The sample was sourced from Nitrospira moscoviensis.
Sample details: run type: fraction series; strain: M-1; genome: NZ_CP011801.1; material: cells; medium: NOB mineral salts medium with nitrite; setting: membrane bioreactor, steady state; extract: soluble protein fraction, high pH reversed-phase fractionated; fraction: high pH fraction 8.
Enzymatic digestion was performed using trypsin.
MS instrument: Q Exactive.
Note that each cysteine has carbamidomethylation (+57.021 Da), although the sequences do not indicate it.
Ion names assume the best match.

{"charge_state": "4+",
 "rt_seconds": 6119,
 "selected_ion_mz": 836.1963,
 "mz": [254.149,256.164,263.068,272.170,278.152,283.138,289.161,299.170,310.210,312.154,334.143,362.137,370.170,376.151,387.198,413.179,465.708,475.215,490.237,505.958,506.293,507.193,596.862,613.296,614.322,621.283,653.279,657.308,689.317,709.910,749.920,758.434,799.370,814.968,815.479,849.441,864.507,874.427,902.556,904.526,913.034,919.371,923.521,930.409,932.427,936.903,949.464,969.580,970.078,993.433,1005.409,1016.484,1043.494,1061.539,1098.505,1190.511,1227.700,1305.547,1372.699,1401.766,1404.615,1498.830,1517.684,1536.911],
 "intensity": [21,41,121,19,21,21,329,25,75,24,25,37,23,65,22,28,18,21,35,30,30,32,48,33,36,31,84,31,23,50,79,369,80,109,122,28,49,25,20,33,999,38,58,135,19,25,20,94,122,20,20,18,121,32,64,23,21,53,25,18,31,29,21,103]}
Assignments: y3 +GGR = 289.161, y6 +PLD = 614.322, y9 +PLV = 923.521, y11^2 +LR = 596.862, y13^2 +PE = 709.910, y14^2 +P = 758.434, y14^3 = 505.958, y15^2 +L = 814.968, y16^2 +V = 864.507, y17^2 +P = 913.034, y18^2 +I = 969.580, b4 = 387.198, b6 +PE = 613.296, b7 +W = 799.370, b8 +M = 930.409, b8^2 = 465.708, b9 +I = 1043.494, b10 +M[+15.9949] = 1190.511, b11 +D = 1305.547, b11^2 = 653.279, b12 +V = 1404.615, b13 +I = 1517.684, y13-17 = 1401.766, y14-17 = 1498.830, y14-17^2 = 749.920, y17-17^2 = 904.526, b4-17 = 370.170, M[+15.9949]D internal = 263.068, VIP internal = 310.210, M[+15.9949]DV internal = 362.137, IM[+15.9949]D internal = 376.151, PEW internal = 413.179, MIM[+15.9949]D internal = 507.193, PEWMI internal = 657.308, y14^3 13C = 506.293, y18^2 13C = 970.078
Peptide call: SGNKPEWMIM[+15.9949]DVIPVLPPELRPLVPLDGGR
Probability: 0.99
PTMs: oxidation on M10
Explained intensity: 80%
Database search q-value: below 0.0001
Species: Nitrospira moscoviensis
Precursor neutral mass: 3340.756 Da